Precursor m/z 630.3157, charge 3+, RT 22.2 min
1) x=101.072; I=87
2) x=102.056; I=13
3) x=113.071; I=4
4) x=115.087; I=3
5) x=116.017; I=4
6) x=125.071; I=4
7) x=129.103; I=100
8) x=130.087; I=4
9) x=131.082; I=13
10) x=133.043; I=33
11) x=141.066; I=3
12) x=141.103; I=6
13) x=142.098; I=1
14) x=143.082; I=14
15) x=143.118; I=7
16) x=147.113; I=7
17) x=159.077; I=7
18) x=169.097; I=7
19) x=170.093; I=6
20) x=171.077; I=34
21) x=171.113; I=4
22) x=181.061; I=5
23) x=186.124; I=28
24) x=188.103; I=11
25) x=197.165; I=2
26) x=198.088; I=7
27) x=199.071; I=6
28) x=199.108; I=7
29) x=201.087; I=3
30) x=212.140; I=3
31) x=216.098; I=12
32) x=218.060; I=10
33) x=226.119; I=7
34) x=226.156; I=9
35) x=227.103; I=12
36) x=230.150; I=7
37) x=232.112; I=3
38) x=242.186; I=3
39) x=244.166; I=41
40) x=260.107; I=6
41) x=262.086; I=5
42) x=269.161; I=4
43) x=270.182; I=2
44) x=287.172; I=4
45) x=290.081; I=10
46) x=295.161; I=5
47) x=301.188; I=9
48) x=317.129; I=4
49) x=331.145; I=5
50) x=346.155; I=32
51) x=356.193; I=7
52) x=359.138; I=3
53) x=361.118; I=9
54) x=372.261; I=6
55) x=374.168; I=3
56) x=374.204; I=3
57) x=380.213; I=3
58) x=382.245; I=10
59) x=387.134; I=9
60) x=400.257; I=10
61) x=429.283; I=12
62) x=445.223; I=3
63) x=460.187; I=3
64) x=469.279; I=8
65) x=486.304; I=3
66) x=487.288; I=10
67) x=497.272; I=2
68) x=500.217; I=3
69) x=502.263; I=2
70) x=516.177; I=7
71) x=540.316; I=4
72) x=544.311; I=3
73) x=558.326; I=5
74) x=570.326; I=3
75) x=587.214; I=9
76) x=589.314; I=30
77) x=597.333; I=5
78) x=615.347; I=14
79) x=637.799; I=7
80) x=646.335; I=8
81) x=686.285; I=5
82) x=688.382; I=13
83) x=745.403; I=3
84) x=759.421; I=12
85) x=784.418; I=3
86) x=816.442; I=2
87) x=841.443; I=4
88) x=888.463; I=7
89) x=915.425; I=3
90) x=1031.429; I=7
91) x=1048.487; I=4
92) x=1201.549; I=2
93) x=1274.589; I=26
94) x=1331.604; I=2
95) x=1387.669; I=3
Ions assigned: y1 +K 147.113, y2 +P 244.166, y3 +K 372.261, y4 +G 429.283, y5 +C[Carbamidomethyl] 589.314, y5++ 295.161, y6 +V 688.382, y7 +A 759.421, y7++ 380.213, y8 +E 888.463, y9 +C[Carbamidomethyl] 1048.487, y11 +PE 1274.589, y11++ 637.799, y12 +L 1387.669, b2 +[Carbamidomethyl]-AS 216.098, b4 +GT 374.168, b5 +K 502.263, b6 +L 615.347, b8 +PE 841.443, b11 +C[Carbamidomethyl]EA 1201.549, y1-H2O 129.103, y1-NH3 130.087, y2-H2O 226.156, b2-H2O 198.088, b6-H2O 597.333, a1 101.072, a2 188.103, internal GTK-H2O 269.161, internal GTK 287.172, internal VC[Carbamidomethyl]G 317.129, internal AVC[Carbamidomethyl] 331.145, internal C[Carbamidomethyl]GK 346.155, internal C[Carbamidomethyl]EA 361.118, internal SGTK 374.204, internal PEC[Carbamidomethyl] 387.134, internal GTKL 400.257, internal VC[Carbamidomethyl]GK 445.223, internal C[Carbamidomethyl]EAV 460.187, internal LPEC[Carbamidomethyl] 500.217, internal PEC[Carbamidomethyl]E 516.177, internal PEC[Carbamidomethyl]EA 587.214, internal PEC[Carbamidomethyl]EAV 686.285, Imm-E 102.056, Imm-C(cam) 133.043
Ranked matches:
  [Carbamidomethyl]-ASGTKLPEC[Carbamidomethyl]EAVC[Carbamidomethyl]GKPK (confidence 55%)
  ASGTK[Carbamidomethyl]LPEC[Carbamidomethyl]EAVC[Carbamidomethyl]GKPK (confidence 15%)
  another sequence or form (confidence 30%)
Positional isomers that this scan does not fully resolve.
Observed mass: 1887.925 Da

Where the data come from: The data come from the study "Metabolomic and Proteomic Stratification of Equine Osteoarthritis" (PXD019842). The sample comes from Equus caballus. Synovial fluid from horses with varying osteoarthritis severity was analysed by label-free proteomics, both native and after ProteoMiner depletion. The study aims to find protein markers that stratify osteoarthritis severity. Sample details: material: synovial fluid; extract: native (no depletion). Digest: trypsin. MS/MS acquired on Q Exactive.